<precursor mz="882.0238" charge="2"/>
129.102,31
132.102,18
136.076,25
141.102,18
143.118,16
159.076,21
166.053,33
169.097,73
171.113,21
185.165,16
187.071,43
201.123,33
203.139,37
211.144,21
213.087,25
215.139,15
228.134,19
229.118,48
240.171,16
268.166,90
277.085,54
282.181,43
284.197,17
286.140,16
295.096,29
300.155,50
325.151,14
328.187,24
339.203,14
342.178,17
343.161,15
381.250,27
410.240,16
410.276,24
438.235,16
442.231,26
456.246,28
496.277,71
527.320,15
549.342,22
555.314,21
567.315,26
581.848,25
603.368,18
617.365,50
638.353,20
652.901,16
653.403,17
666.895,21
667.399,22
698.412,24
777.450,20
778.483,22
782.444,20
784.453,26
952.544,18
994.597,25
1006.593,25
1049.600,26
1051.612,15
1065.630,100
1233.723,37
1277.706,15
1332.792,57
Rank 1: LGIGDVTKPLAPAVIDAL
Estimated probability: 99%
Alternatives: none close
Modifications: none
Precursor error: +5.1 ppm
Bonds covered: 12 of 17
From protein: LL-diaminopimelate aminotransferase (dapL, A3DK17)
Position in protein: 39-56
Peak identities: b11 1065.630, int PAV 268.166, int PAVID 496.277, b14 1332.792, b13++ 617.365, y3-H2O 300.155, int PLA 282.181, y2 203.139, b13 1233.723, b5 456.246, int PAVI 381.250, int PAVIDA 567.315, b8 784.453, b12++ 581.848, b10 994.597, int VID 328.187, y7 698.412, int KPLA 410.276, b14++ 13C 667.399, int PLAPAV 549.342, b14++ 666.895, b2 171.113, b6 555.314, b7-H2O 638.353, int GIG 228.134, y1 132.102, b3 284.197, a2 143.118, b5-H2O 438.235, int IGD 286.140, a6 527.320, int GIGD 343.161, int APAV 339.203

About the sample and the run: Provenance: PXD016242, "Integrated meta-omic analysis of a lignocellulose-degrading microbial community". The sample: organism: SEM1b microbial consortium (Ruminiclostridium thermocellum, Coprothermobacter proteolyticus, Methanothermobacter thermautotrophicus and others); material: cells from culture; medium: spruce cellulose medium; time: 38 h. Digestion of the proteins employed trypsin. Precursors were fragmented using HCD; instrument: Q Exactive.